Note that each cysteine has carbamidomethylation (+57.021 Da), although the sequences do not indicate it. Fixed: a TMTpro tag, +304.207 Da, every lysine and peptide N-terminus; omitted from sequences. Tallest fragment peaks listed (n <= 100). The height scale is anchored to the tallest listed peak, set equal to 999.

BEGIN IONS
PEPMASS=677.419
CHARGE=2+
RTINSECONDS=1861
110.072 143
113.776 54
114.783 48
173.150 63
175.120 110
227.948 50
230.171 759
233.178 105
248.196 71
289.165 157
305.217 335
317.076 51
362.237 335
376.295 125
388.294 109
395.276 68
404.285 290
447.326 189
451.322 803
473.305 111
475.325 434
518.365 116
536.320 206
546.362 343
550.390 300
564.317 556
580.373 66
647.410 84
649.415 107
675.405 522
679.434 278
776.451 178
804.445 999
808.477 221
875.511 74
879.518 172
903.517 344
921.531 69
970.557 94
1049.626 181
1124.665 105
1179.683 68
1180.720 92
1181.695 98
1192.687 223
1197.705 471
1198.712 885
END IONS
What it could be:
  GLAEEVK - secure
Elemental formula: C48[13C]14H106N10[15N]4O18
Explained intensity: 50%
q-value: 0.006
Source protein: BTB/POZ domain-containing protein KCTD4 (Kctd4, Q9D7X1)
Protein positions: 121-127
Observed mass: 1352.823 Da
Residues whose order the peaks leave open: none
Fragment matches:
* 305.217 = whole tag
* 362.237 = b1
* 447.326 = a2
* 451.322 = y1
* 475.325 = b2
* 518.365 = a3
* 546.362 = b3
* 550.390 = y2
* 647.410 = a4
* 675.405 = b4
* 679.434 = y3
* 776.451 = a5
* 804.445 = b5
* 808.477 = y4
* 879.518 = y5
* 903.517 = b6

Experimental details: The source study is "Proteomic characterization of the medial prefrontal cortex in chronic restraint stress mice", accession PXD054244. Species: Mus musculus. The sample: material: medial prefrontal cortex. Digested with trypsin. Measured on Orbitrap Fusion Lumos.